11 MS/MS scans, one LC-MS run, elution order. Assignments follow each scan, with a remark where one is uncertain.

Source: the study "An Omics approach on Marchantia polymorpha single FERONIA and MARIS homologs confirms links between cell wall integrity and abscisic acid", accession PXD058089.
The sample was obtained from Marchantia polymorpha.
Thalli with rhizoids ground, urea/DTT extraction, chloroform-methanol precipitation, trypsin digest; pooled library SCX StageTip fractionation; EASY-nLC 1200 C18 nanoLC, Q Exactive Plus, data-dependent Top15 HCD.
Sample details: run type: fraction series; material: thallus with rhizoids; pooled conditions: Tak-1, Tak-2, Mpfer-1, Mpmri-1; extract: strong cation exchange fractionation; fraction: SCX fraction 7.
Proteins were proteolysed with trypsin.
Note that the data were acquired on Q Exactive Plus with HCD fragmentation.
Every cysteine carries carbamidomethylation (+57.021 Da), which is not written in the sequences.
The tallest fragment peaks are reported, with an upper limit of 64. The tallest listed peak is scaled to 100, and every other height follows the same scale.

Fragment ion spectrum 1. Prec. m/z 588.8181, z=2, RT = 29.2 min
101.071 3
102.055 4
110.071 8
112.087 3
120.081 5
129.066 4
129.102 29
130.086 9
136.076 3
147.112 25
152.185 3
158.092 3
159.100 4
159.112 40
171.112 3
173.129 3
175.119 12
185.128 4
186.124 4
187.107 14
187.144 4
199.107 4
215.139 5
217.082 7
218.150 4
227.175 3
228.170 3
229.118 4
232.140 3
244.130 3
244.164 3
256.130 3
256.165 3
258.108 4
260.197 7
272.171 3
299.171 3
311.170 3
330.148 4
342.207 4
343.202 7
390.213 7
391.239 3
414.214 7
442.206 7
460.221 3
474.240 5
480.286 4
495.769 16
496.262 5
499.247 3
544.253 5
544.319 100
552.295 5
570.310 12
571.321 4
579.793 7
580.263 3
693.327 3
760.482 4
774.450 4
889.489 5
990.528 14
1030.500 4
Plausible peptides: none found

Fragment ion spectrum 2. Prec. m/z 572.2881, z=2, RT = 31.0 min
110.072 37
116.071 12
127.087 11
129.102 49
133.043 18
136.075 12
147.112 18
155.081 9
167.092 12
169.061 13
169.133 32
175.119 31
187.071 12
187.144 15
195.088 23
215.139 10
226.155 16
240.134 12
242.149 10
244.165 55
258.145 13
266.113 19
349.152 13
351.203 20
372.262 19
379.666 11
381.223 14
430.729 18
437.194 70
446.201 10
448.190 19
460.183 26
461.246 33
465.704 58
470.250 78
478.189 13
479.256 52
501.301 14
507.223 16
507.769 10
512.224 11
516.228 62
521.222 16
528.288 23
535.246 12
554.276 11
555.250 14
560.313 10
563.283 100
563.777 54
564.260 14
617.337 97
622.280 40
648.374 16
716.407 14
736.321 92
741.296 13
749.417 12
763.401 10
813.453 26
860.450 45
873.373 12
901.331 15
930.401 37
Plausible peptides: unknown

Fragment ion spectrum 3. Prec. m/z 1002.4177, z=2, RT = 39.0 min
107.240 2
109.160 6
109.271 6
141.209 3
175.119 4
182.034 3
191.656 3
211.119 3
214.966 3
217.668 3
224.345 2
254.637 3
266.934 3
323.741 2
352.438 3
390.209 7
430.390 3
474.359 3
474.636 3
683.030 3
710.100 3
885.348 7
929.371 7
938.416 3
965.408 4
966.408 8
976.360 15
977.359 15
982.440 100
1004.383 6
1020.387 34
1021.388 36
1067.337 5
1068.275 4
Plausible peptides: no confident match

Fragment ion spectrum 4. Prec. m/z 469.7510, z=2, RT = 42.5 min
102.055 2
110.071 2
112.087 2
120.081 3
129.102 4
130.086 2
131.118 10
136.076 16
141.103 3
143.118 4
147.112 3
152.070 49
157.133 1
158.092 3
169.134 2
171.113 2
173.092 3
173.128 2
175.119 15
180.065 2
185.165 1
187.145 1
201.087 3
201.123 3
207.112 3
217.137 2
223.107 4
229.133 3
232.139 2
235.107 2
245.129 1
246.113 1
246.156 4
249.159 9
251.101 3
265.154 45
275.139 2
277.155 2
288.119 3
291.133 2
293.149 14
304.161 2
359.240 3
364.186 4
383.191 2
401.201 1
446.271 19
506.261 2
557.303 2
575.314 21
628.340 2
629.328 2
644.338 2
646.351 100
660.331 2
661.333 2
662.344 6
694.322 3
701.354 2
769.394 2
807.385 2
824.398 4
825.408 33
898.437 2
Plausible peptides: {"LYSTADIR": "low"}
Fragment matches: y(1) 175.12 | y(5) 575.31 | y(6) 662.34 | y(7) 825.41 | b(2) 277.16 | b(3) 364.19 | y(1)-NH3 158.09 | y(5)-H2O 557.30 | y(6)-H2O 644.34 | a(2) 249.16 | int TAD 288.12 | int TADI 401.20 | R-NH3 immonium 112.09 | Y immonium 136.08

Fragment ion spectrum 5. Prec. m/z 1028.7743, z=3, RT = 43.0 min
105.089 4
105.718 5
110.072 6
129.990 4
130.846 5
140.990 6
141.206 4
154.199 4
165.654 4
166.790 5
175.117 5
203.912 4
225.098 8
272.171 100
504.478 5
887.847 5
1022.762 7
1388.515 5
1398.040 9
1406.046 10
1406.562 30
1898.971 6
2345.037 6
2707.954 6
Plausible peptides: none found

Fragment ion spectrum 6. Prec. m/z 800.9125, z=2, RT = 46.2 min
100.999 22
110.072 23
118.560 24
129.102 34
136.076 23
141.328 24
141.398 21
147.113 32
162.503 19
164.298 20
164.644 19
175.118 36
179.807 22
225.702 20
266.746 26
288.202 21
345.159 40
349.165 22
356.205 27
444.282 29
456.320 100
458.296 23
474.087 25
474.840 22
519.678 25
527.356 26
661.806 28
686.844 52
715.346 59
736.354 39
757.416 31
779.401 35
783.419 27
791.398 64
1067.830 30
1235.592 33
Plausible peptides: unknown

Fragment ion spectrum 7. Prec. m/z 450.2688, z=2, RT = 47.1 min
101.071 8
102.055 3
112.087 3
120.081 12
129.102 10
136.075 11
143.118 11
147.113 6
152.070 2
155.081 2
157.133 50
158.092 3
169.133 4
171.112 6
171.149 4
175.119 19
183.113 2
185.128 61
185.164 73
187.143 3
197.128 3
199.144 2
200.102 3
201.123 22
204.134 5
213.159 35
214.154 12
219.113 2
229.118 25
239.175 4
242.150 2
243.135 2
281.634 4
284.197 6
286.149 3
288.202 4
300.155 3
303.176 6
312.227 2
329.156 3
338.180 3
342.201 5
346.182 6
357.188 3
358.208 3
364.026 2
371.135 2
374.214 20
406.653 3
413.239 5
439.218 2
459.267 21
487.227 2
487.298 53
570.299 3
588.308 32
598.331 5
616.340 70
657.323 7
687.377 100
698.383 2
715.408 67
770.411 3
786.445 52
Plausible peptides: {"LAVELAQR": "high"}
Calculated monoisotopic mass: 898.5236 Da
Intensity explained: 57%
Species: Marchantia polymorpha
Fragment matches: y(1) 175.12 | y(2) 303.18 | y(3) 374.21 | y(4) 487.30 | y(5) 616.34 | y(6) 715.41 | y(6)^2 358.21 | y(7) 786.45 | b(2) 185.13 | b(3) 284.20 | b(4) 413.24 | y(1)-NH3 158.09 | y(2)-NH3 286.15 | y(3)-NH3 357.19 | y(5)-H2O 598.33 | y(6)-NH3 698.38 | a(2) 157.13 | int AV-CO 143.12 | int AV 171.11 | int AQ 200.10 | int VE-CO 201.12 | int VE 229.12 | int EL 243.14 | int AVE 300.16 | int VEL 342.20 | Q immonium 101.07 | E immonium 102.06 | R-NH3 immonium 112.09

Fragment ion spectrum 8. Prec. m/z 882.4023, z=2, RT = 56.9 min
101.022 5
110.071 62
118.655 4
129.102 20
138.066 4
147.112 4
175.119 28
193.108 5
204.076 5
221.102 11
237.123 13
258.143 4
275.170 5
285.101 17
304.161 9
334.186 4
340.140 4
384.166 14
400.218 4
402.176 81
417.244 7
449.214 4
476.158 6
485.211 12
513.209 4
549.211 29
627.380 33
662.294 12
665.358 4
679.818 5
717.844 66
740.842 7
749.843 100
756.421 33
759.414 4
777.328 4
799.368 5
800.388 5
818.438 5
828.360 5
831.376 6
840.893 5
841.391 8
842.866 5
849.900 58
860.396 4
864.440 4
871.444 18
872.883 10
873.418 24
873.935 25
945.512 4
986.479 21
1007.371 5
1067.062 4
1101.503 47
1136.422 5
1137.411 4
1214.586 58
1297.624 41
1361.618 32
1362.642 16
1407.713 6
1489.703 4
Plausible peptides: none found
Seems to contain ions of: TYHM[+15.9949]IDDDEPILER (2+, m/z 881.90): y(1) 175.12 | y(2) 304.16 | b(3) 402.18 | y(3) 417.24 | b(4) 549.21 | y(5) 627.38 | b(5) 662.29 | y(6) 756.42 | b(6) 777.33 | y(8) 986.48 | b(8) 1007.37 | y(9) 1101.50 | b(9) 1136.42 | y(10) 1214.59 | y(11) 1361.62

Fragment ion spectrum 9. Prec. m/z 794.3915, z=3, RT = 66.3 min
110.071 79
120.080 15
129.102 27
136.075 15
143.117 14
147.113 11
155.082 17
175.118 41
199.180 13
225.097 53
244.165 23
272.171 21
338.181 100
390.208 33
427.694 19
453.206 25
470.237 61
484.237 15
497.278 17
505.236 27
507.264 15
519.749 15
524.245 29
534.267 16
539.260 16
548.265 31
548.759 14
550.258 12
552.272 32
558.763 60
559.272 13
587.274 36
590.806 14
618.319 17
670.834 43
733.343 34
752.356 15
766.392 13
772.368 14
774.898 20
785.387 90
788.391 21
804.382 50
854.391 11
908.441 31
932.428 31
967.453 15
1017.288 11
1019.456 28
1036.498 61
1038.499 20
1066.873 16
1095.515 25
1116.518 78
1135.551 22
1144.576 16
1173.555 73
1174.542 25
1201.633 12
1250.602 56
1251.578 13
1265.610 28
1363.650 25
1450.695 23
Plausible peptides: no reliable match

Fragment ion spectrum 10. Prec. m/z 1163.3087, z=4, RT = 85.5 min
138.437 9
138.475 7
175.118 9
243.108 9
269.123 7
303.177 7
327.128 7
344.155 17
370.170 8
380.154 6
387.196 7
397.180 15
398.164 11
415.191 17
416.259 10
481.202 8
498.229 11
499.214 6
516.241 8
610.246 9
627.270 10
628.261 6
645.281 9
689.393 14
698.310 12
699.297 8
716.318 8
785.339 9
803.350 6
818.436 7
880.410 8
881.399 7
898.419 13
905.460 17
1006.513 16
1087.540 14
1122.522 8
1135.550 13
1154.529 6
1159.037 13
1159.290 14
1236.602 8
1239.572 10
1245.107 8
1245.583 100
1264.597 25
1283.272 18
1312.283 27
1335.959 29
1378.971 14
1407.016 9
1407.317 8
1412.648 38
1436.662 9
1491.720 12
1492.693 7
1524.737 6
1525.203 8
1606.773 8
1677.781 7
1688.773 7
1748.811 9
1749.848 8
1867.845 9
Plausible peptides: no confident match

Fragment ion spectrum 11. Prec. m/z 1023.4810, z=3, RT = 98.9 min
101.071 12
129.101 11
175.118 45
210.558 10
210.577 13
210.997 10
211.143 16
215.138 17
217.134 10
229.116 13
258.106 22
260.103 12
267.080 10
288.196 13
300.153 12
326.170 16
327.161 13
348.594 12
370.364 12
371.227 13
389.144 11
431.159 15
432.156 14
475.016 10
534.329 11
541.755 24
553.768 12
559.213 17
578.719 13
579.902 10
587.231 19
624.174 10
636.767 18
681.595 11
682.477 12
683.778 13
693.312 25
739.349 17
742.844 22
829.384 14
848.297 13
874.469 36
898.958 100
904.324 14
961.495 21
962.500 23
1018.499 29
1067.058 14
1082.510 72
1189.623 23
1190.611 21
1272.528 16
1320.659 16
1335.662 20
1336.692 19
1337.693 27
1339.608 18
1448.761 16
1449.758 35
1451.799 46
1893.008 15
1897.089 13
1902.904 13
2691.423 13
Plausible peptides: unassigned